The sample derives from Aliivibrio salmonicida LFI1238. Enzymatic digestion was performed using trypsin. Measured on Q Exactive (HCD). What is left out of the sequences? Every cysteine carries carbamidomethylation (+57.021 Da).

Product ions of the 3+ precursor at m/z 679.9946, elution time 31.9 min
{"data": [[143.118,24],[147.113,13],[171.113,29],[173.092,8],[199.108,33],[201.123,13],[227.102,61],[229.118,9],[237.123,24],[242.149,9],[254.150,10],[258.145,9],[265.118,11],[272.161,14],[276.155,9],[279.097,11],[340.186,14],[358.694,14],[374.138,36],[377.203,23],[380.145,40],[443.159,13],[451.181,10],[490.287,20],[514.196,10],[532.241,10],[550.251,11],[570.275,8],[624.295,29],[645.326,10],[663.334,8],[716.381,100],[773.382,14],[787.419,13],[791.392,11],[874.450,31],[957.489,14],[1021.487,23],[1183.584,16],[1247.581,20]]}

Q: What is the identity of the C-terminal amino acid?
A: Lysine (K).

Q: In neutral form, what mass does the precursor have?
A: 2036.962 Da [(m/z − 1.00728) × 3].

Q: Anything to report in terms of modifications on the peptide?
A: Yes. To be listed: oxidation on M10.

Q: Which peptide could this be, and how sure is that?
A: {"VATYDLQPEM[+15.9949]SAPELTEK": "firm"}

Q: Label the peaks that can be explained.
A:
m/z 716.38: y(6)
m/z 227.10: int. PE
m/z 380.15: int. TYD
m/z 374.14: int. PEM[+15.9949]
m/z 199.11: int. PE-CO
m/z 874.45: y(8)
m/z 171.11: b(2)
m/z 624.30: y(11)²⁺
m/z 143.12: a(2)
m/z 237.12: int. TY-CO
m/z 1021.49: y(9)
m/z 377.20: y(3)
m/z 490.29: y(4)
m/z 1247.58: y(11)
m/z 1183.58: y(11)-CH4SO
m/z 340.19: int. PEL
m/z 957.49: y(9)-CH4SO
m/z 358.69: y(6)²⁺
m/z 272.16: b(3)
m/z 773.38: b(7)-H2O
m/z 147.11: y(1)
m/z 787.42: y(7)
m/z 201.12: int. DL-CO
m/z 791.39: b(7)
m/z 265.12: int. TY
m/z 279.10: int. YD
m/z 550.25: b(5)
m/z 532.24: b(5)-H2O
m/z 254.15: b(3)-H2O
m/z 451.18: int. ATYD
m/z 645.33: b(6)-H2O
m/z 242.15: int. LQ
m/z 229.12: int. DL
m/z 276.16: y(2)
m/z 258.15: y(2)-H2O
m/z 570.28: int. PELTE
m/z 663.33: b(6)
m/z 173.09: int. AT

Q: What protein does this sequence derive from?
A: 2,3-bisphosphoglycerate-independent phosphoglycerate mutase (gpmI, B6EHF5), residues 369 to 386.